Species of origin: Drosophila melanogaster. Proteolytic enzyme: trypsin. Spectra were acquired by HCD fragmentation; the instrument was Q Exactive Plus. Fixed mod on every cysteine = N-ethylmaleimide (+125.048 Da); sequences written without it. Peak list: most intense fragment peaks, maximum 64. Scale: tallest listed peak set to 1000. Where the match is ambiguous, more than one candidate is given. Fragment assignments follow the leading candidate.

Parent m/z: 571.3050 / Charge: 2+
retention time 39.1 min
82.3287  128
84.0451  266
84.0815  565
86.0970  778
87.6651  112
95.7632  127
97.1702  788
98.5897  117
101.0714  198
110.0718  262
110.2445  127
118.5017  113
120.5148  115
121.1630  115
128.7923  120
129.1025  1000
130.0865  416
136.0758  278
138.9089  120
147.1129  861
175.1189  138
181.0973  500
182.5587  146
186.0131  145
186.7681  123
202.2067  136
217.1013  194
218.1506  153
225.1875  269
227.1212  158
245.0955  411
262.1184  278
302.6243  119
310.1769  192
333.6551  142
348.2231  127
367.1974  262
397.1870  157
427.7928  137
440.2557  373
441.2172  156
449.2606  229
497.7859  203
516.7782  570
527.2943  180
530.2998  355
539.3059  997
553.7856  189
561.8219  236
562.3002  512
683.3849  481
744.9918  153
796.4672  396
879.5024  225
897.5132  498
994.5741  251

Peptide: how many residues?
Residue count: 10.

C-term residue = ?
Lysine, K.

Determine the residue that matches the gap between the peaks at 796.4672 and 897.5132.
The spacing of 101.0460 matches threonine (T), whose residue mass is 101.0477.

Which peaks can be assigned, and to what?
147.1129 = y1 +K, 218.1506 = y2 +A, 683.3849 = y6, 796.4672 = y7 +I, 897.5132 = y8 +T, 449.2606 = y8^2+, 994.5741 = y9 +P, 497.7859 = y9^2+, 245.0955 = b2 +M(ox)P, 129.1025 = y1-18, 130.0865 = y1-17, 879.5024 = y8-18, 440.2557 = y8-18^2+, 181.0973 = b2-64, 441.2172 = b4-18, 217.1013 = a2, 539.3059 = precursor-64^2+, 562.3002 = precursor-18^2+, 84.0815 = immonium K-17, 86.0970 = immonium L/I, 110.0718 = immonium H

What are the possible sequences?
M(ox)PTIINHTAK
Confidence in the match: 0.99

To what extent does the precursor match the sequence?
That is an error of -0.6 ppm, since the calculated m/z is 571.3053.